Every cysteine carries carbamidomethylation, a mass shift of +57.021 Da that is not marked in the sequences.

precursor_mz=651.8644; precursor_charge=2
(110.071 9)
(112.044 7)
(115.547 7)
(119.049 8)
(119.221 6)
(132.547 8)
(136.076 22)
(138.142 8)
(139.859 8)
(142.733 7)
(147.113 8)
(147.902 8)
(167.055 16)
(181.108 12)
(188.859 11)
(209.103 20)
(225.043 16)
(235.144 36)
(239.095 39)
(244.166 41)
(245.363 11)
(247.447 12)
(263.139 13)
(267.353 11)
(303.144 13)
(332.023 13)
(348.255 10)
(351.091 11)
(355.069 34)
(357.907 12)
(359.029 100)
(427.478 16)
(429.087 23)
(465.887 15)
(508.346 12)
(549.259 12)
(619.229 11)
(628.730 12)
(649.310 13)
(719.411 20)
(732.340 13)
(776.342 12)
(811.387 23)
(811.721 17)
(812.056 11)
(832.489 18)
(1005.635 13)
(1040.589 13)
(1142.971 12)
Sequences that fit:
1. YVAHLLQFSPK (98%)
PTMs: none
Formula: C63H95N15O15
Theoretical neutral mass: 1301.7132 Da
Mass error: +0.8 ppm
Intensity explained: 22%
Bond coverage: 5 of 10
Observed mass: 1301.714 Da
Stretches of unproven order: Y1-V2, A3-H4, L6-S9
Explained peaks: 110.07 [imm. H], 136.08 [imm. Y], 147.11 [y1], 235.14 [a2], 244.17 [y2], 263.14 [b2], 719.41 [y6], 832.49 [y7], 1040.59 [y9]

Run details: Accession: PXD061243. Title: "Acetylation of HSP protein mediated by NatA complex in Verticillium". The sample was sourced from Verticillium dahliae. The study asks which proteins interact with the NatA N-terminal acetyltransferase complex in the fungal plant pathogen Verticillium dahliae and whether Hsp80 is acetylated by it. Tagged Nat1 (GFP) and Hsp80 (Flag) were immunoprecipitated from mycelia and the pulled-down proteins were identified by LC-MS/MS. The sample: strain: Vd592; material: mycelium. The digest was prepared with trypsin. Spectra were acquired by HCD fragmentation; the instrument was Q Exactive.